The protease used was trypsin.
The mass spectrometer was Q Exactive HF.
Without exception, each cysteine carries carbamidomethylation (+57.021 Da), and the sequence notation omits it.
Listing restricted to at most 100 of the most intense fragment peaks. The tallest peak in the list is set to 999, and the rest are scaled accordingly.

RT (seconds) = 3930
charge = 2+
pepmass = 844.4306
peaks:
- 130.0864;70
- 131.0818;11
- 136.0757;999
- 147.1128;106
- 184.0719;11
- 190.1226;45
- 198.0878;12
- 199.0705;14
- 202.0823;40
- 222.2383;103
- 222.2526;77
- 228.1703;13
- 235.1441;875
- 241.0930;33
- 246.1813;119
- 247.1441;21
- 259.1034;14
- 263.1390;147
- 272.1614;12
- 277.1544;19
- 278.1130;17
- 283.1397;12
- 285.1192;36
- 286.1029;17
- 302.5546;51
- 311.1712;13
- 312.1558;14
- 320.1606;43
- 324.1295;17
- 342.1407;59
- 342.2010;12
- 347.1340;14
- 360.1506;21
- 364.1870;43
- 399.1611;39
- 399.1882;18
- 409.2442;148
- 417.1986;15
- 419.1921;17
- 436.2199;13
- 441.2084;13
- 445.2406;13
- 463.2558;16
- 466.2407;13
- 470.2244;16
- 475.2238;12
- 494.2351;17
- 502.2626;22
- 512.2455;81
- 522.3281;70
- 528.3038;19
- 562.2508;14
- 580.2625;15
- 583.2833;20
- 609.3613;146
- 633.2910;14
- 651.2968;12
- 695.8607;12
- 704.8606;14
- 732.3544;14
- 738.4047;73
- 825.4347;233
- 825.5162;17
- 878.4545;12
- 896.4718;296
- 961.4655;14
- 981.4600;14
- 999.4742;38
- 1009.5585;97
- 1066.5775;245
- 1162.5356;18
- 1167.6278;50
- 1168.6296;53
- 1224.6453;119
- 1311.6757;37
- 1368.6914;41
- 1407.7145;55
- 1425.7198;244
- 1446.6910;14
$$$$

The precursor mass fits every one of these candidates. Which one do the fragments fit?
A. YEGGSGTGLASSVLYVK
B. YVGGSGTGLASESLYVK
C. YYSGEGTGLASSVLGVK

(B)
How many b and y ions match? 4 for A, 17 for B and 2 for C.

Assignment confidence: confident
Peak labels: y1-NH3 = 130.09 | imm(Y) = 136.08 | y1 = 147.11 | internal-GGS-H2O = 184.07 | internal-GGS = 202.08 | y2-H2O = 228.17 | a2 = 235.14 | y2 = 246.18 | internal-GGSG = 259.10 | b2 = 263.14 | internal-TGL = 272.16 | internal-LY = 277.15 | b3 = 320.16 | internal-SLY = 364.19 | y3 = 409.24 | internal-SESL = 417.20 | internal-SLYV = 463.26 | y4 = 522.33 | y5 = 609.36 | y6 = 738.40 | y7 = 825.43 | y8-H2O = 878.45 | y8 = 896.47 | y9 = 1009.56 | y10 = 1066.58 | y11 = 1167.63 | y11 13C = 1168.63 | y12 = 1224.65 | y13 = 1311.68 | y14 = 1368.69 | y15-H2O = 1407.71 | y15 = 1425.72